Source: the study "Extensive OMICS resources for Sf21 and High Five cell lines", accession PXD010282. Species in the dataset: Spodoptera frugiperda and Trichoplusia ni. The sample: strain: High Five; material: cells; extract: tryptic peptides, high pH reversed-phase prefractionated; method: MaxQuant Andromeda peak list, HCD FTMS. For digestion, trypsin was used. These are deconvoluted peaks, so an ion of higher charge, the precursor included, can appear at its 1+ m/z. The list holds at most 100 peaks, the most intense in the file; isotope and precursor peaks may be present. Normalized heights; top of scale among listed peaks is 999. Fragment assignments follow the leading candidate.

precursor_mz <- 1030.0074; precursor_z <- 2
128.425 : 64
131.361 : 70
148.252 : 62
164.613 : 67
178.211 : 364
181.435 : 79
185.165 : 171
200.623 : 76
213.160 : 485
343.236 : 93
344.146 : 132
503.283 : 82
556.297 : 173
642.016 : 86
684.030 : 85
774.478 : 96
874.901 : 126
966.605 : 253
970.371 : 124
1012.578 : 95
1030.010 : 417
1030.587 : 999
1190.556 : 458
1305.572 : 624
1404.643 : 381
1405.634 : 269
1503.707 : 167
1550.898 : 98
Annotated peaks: 343.236 (y3) | 1190.556 (y11) | 1305.572 (y12) | 1404.643 (y13) | 1503.707 (y14) | 213.160 (b2) | 556.297 (b5) | 185.165 (a2) | 1030.010 (parent 2+) | 344.146 (internal VED)
Proposed sequence: IVVEDVVDGSDKESDEPVK (90%)
Modified residues: none; Precursor mass error: -0.1 ppm; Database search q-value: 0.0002; Species: Trichoplusia ni; Neutral mass: 2058.000 Da